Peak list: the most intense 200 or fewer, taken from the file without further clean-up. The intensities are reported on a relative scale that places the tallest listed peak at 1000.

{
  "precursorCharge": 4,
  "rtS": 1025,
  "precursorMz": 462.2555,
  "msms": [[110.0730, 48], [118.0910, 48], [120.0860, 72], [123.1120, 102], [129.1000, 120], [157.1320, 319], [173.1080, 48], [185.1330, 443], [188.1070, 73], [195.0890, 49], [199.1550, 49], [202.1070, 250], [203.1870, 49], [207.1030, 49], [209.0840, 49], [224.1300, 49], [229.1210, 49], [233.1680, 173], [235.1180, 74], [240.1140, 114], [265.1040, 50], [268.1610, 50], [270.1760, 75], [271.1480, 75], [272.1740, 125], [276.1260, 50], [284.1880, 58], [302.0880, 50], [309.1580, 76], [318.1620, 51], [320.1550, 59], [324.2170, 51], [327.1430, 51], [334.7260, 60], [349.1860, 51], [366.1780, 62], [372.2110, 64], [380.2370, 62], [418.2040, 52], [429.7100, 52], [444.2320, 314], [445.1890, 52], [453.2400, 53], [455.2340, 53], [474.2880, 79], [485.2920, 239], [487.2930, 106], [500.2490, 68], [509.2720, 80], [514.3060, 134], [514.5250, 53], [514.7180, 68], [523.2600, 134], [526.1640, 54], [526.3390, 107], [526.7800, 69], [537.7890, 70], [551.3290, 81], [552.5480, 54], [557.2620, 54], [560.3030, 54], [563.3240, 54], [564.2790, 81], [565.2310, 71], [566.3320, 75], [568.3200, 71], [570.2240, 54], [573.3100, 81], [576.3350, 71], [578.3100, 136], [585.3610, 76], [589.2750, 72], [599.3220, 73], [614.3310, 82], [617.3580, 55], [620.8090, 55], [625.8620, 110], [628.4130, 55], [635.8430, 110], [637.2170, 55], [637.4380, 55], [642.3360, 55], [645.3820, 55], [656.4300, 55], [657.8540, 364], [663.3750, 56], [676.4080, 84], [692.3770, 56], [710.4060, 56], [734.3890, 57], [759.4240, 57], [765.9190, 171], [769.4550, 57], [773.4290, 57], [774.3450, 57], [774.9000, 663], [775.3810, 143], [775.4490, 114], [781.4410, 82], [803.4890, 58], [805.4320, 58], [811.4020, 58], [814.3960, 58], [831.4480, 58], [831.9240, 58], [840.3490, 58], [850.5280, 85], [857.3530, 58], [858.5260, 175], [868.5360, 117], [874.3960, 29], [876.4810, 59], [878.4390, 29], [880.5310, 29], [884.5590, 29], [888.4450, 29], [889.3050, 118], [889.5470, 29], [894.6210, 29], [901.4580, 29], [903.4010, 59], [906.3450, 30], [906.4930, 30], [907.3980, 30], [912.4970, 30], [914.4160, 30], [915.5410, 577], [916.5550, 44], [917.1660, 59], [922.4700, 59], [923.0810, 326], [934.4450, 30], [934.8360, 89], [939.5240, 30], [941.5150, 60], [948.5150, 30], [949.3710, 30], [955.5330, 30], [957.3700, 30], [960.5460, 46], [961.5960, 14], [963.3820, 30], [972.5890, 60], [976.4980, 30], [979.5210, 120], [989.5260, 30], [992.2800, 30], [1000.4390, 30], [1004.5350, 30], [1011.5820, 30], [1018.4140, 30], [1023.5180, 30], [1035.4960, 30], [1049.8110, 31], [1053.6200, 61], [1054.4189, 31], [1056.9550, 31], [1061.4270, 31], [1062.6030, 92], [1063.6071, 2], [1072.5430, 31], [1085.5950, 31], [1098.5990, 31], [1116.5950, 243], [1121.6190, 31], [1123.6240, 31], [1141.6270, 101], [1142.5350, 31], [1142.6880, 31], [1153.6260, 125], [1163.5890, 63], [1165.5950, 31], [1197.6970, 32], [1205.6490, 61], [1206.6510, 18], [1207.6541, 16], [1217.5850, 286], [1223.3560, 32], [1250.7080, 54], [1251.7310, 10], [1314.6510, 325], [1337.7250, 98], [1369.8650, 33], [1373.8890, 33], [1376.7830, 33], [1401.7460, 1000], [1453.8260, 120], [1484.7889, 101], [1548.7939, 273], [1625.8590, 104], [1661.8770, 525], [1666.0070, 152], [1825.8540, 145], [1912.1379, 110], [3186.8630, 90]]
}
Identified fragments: y12 (1401.7460), y13²⁺ (774.9000), y8-CH4SO (915.5410), y14 (1661.8770), y11²⁺ (657.8540), a2 (157.1320), y13 (1548.7939), y9 (1116.5950), y15³⁺ (578.3100), b5-H2O (514.3060), y8 (979.5210), b14-H2O²⁺ (775.4490), y13-CH4SO (1484.7889), y12-CH4SO (1337.7250), y5 (676.4080), y14²⁺ (831.4480), b12²⁺ (642.3360), y4 (563.3240), y7-NH3²⁺ (453.2400), immonium H (110.0730), b9-H2O (906.4930)
Peptide matches:
1) IAIFSPTHGM[Oxidation]VIRKPY, 99%
PTMs: oxidation on M10
Calculated mass: 1844.9971 Da
Precursor error: -2.3 ppm
Matched intensity: 29%
Backbone bonds with an ion: 9 of 15
Protein: CD226 antigen (CD226, Q15762)
Precursor neutral mass: 1844.993 Da
Stretches of unproven order: P6-T7, G9-V11, R13-Y16

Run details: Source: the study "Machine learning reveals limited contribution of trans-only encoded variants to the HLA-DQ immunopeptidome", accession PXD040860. Sample: Homo sapiens. Experimental condition: run type: fraction series; strain: IHW09052; material: HLA-homozygous B lymphoblastoid cells; medium: RPMI with 15% fetal bovine serum and sodium pyruvate; extract: HLA-DQ-bound peptides (SPVL3 antibody affinity eluate); fraction: RP-HPLC fraction 22. There was no protease digestion in this experiment. The instrument was TripleTOF 5600.